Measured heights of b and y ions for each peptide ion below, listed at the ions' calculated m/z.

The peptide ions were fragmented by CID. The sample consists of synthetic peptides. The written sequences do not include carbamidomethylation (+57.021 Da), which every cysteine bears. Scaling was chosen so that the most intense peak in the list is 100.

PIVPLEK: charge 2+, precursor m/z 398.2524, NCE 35
147.113 4 y1
211.144 41 b2
276.155 3 y2
310.213 15 b3
349.726 7 y6^2+
389.239 35 y3
407.265 1 b4
486.292 49 y4
520.349 3 b5
585.361 100 y5
649.392 6 b6
698.445 17 y6

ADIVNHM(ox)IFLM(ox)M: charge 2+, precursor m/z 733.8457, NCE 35
297.094 21 y2
300.155 3 b3
399.224 3 b4
410.178 16 y3
513.267 1 b5
529.260 4 b9^2+
557.246 28 y4
584.272 3 y9^2+
585.802 22 b10^2+
640.814 4 y10^2+
650.326 15 b6
659.320 100 b11^2+
670.330 7 y5
698.327 3 y11^2+
797.361 4 b7
817.366 6 y6
910.445 60 b8
954.425 4 y7
1057.514 42 b9
1068.468 13 y8
1167.536 6 y9
1170.598 51 b10

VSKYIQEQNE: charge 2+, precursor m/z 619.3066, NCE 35
262.103 22 y2
315.203 12 b3
390.162 13 y3
424.729 2 b7^2+
478.266 13 b4
488.759 7 b8^2+
519.205 36 y4
526.256 7 y8^2+
545.780 44 b9^2+
569.772 4 y9^2+
591.350 100 b5
647.263 66 y5
719.409 80 b6
760.347 12 y6
848.451 37 b7
923.411 39 y7
976.510 56 b8
1051.505 11 y8
1090.553 13 b9
1138.537 3 y9

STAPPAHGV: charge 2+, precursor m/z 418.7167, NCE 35
189.087 21 b2
260.124 12 b3
289.158 27 y6^2+
324.677 55 y7^2+
357.177 2 b4
360.177 6 b8^2+
375.201 5 y8^2+
383.204 11 y4
480.257 9 y5
577.309 100 y6
648.346 58 y7

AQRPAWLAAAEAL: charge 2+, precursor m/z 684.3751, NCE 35
332.182 2 y3
356.204 4 b3
403.219 3 y4
447.751 1 b8^2+
474.256 3 y5
483.269 5 b9^2+
518.788 18 b10^2+
524.294 3 b5
545.293 3 y6
583.309 63 b11^2+
584.827 2 y11^2+
618.828 100 b12^2+
648.857 3 y12^2+
658.377 4 y7
710.373 6 b6
823.457 8 b7
844.456 2 y8
894.494 13 b8
965.532 12 b9
1012.546 3 y10
1036.569 11 b10
1165.611 5 b11

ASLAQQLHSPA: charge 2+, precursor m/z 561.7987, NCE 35
187.108 5 y2
262.645 2 y5^2+
272.160 4 b3
274.140 4 y3
326.674 2 y6^2+
343.198 9 b4
390.704 4 y7^2+
411.199 13 y4
425.233 3 b8^2+
426.222 5 y8^2+
468.749 14 b9^2+
471.256 5 b5
482.764 24 y9^2+
517.275 100 b10^2+
524.283 12 y5
526.280 32 y10^2+
599.315 5 b6
652.341 12 y6
712.399 8 b7
780.400 16 y7
849.458 7 b8
851.437 14 y8
936.490 8 b9
964.521 3 y9

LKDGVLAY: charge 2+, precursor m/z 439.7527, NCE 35
182.081 60 y1
242.186 19 b2
253.118 30 y2
349.216 7 b7^2+
357.213 2 b3
366.202 18 y3
513.303 22 b5
626.387 36 b6
637.319 25 y6
697.424 100 b7
765.414 7 y7

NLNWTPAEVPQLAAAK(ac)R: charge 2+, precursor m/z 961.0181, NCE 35
342.177 3 b3
345.224 2 y2
416.262 4 y3
487.299 7 y4
498.303 2 y9^2+
528.257 8 b4
558.336 6 y5
629.304 22 b5
646.870 7 y12^2+
671.420 3 y6
697.394 4 y13^2+
790.433 6 y14^2+
797.394 1 b7
799.478 1 y7
847.455 8 y15^2+
896.531 66 y8
903.997 2 y16^2+
926.437 4 b8
995.600 17 y9
1025.505 15 b9
1124.642 6 y10
1195.679 2 y11
1250.616 1 b11
1292.732 100 y12
1363.700 2 b12
1393.780 24 y13
1434.738 3 b13
1505.775 2 b14
1576.812 1 b15
1579.859 2 y14
1746.917 2 b16